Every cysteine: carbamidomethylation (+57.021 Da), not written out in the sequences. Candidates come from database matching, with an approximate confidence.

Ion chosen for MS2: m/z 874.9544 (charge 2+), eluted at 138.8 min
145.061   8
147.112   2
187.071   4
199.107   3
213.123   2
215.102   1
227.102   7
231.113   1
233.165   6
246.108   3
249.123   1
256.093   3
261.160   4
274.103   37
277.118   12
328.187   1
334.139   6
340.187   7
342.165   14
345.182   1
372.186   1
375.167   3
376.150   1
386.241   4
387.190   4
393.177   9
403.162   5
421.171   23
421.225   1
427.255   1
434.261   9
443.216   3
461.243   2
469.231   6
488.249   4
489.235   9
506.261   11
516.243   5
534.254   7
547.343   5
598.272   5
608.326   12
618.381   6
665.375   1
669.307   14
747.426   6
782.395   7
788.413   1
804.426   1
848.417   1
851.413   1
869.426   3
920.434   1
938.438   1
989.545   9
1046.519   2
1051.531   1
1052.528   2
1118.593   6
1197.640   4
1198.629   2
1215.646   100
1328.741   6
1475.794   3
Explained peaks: {"147.112": "y1", "434.261": "y4", "547.343": "y5", "618.381": "y6", "747.426": "y7", "989.545": "y9", "1118.593": "y10", "1215.646": "y11", "608.326": "y11++", "1328.741": "y12", "1475.794": "y13", "145.061": "b2", "274.103": "b3", "421.171": "b4", "534.254": "b5", "1197.640": "y11-H2O", "1198.629": "y11-NH3", "256.093": "b3-H2O", "403.162": "b4-H2O", "516.243": "b5-H2O", "246.108": "a3", "393.177": "a4", "506.261": "a5", "187.071": "int(GE)", "199.107": "int(PE-CO)", "227.102": "int(PE)", "233.165": "int(FL-CO)", "249.123": "int(EF-CO)", "261.160": "int(FL)", "277.118": "int(EF)", "334.139": "int(GEF)", "340.187": "int(LPE)", "443.216": "int(IEEA)", "469.231": "int(PEIE)", "598.272": "int(PEIEE)", "669.307": "int(PEIEEA)"}
Shortlist:
1) SGEFLPEIEEAISSLK (firm)
Modified residues: none
Precursor mass error: +3.6 ppm
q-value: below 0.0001
Protein's organism: Bdellovibrio bacteriovorus
Neutral mass: 1747.894 Da
Stretches of unproven order: S1-G2, I8-E9, S13-L15

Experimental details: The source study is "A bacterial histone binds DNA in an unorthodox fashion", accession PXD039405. Recorded for this sample: organism: Bdellovibrio bacteriovorus; material: cells; extract: whole cell extract; method: Q Exactive, HCD, 120 min gradient. Digestion enzyme: trypsin. Fragmentation type: HCD.